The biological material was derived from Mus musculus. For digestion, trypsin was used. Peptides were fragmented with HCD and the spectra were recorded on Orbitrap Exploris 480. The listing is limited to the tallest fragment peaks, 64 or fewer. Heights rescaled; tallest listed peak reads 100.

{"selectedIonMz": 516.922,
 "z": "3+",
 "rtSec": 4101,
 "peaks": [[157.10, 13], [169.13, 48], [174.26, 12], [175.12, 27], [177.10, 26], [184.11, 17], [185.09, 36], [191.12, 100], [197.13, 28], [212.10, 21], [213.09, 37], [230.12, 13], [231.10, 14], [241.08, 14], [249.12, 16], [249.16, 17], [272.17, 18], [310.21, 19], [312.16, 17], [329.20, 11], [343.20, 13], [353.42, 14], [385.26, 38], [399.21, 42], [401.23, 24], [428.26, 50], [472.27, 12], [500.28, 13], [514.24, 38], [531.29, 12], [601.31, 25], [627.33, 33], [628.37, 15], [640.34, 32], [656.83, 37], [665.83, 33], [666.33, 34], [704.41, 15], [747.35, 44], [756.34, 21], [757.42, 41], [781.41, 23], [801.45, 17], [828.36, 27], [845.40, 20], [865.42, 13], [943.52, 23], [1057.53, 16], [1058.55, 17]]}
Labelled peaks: 175.12 (y(1)); 191.12 (a(2)); 272.17 (y(2)); 385.26 (y(3)); 472.27 (y(8) 2+); 500.28 (y(4)); 601.31 (y(10) 2+); 628.37 (y(5)); 656.83 (y(11)-H2O 2+); 665.83 (y(11) 2+); 666.33 (y(11) 2+ isotope); 757.42 (y(6)); 943.52 (y(8))
Shortlist:
* AFEEESVEKDIPR, high
Modifications: none
Chemical formula: C67H105N17O25
Theoretical neutral mass: 1547.7468 Da
Intensity explained: 33%
Protein match: Chitinase-like protein 3 (Chil3, O35744)
Location: 165-177
Precursor neutral mass: 1547.744 Da
Order not fixed by the main ion series: A1-F2, S6-V7
Looks chimeric with: QTPVLYAM[Oxidation]LDHSR, 3+, precursor 516.26. Ions: 399.21 (y(3)); 514.24 (y(4)); 627.33 (y(5)); 845.40 (y(7))